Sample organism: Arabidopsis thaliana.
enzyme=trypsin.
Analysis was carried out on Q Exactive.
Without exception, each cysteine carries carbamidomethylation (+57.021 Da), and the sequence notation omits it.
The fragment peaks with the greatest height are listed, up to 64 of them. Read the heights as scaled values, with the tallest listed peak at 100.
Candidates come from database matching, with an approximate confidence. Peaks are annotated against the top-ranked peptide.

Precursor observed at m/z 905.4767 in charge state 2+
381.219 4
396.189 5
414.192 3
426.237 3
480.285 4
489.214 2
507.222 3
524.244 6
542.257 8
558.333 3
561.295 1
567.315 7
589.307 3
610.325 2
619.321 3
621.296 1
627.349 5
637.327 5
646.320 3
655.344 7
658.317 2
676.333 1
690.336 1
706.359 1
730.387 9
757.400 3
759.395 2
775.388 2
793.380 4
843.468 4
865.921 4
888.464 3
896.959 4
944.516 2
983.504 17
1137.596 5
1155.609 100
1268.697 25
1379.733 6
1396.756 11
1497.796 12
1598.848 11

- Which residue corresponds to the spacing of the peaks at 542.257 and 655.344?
  Observed difference: 113.087. Matching residue: leucine or isoleucine (L/I). Residue mass: 113.084.

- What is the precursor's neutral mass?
  (m/z − 1.00728) × 2 = 1808.939 Da.

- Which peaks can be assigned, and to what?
  381.219: y3 +SFK, 480.285: y4 +V, 567.315: y5 +S, 730.387: y6 +Y, 843.468: y7 +L, 944.516: y8 +T, 1155.609: y10 +PN, 1268.697: y11 +L, 1396.756: y12 +Q, 1497.796: y13 +T, 1598.848: y14 +T, 542.257: b5, 655.344: b6 +L, 1137.596: y10-H2O, 1379.733: y12-NH3, 396.189: b4-H2O, 524.244: b5-H2O, 637.327: b6-H2O, 627.349: a6, 896.959: parent-NH3++, 426.237: int LPNT, 676.333: int PNTLYS

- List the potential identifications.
  - PNTTQLPNTLYSVSFK (prob. 0.99)

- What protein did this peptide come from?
  Uncharacterized protein (At5g62140, A0A654GDA3), residues 42 to 57; it is shared, with other genes numbering 2.